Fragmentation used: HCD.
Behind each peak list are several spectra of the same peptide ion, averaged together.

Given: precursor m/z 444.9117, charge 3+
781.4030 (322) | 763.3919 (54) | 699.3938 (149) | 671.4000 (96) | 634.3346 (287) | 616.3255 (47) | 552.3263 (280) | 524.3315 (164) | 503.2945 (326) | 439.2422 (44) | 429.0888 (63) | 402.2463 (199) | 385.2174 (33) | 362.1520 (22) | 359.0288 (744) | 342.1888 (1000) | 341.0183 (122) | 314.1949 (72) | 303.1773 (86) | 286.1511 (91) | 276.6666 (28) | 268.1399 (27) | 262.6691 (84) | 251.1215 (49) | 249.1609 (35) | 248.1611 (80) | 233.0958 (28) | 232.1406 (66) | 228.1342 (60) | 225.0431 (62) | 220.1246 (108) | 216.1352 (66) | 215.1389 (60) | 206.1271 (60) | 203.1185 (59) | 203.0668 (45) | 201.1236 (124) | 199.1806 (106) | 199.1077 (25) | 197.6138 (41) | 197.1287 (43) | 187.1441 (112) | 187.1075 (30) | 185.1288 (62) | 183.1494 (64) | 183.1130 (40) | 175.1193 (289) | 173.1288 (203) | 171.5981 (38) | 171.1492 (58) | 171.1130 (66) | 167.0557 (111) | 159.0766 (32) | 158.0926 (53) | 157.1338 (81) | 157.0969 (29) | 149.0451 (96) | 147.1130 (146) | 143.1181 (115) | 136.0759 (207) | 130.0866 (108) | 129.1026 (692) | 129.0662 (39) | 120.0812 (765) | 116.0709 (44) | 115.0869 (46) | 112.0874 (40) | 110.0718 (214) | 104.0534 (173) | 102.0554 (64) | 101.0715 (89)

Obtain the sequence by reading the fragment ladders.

From precursor m/z 444.9117 and charge 3+, the neutral mass comes to 1331.713 Da.

Reading from the C-terminal end, the y series starts at water plus a proton (19.018):
y1 175.1193: +156.1015 = R
y2 303.1773: +128.0580 = Q
y3 402.2463: +99.0690 = V
y4 503.2945: +101.0482 = T
y5 634.3346: +131.0401 = M
y6 781.4030: +147.0684 = F
Final y -> MH+: 551.32 = an unread stretch

b ladder from the N-terminus, baseline proton = 1.007:
b? 342.1888: +341.1815 = an unread stretch
b? 439.2422: +97.0534 = P
b? 552.3263: +113.0841 = L/I
b? 699.3938: +147.0675 = F

Sequence with mass gaps: {341.1815}PLFMTVQR. L stands for leucine or isoleucine, which have the same mass.

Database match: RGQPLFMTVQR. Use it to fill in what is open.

341.1815: RGQ, 341.181 by calculation
Peptide mass: 1331.713 Da (calculated).

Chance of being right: 0.99
Assigned peaks:
- 342.1888: b3
- 120.0812: Imm-F
- 503.2945: y4
- 781.4030: y6
- 175.1193: y1
- 634.3346: y5
- 552.3263: b5
- 173.1288: TV-CO internal
- 402.2463: y3
- 104.0534: Imm-M
- 524.3315: a5
- 699.3938: b6
- 201.1236: TV internal
- 220.1246: b4 2+
- 671.4000: a6
- 286.1511: y2-NH3
- 101.0715: Imm-Q
- 303.1773: y2
- 314.1949: a3
- 228.1342: VQ internal
- 763.3919: y6-H2O
- 158.0926: y1-NH3
- 616.3255: y5-H2O
- 439.2422: b4
- 183.1130: TV-H2O internal
- 112.0874: Imm-R-NH3
- 171.5981: b3 2+
- 385.2174: y3-NH3
- 233.0958: MT internal
- 276.6666: b5 2+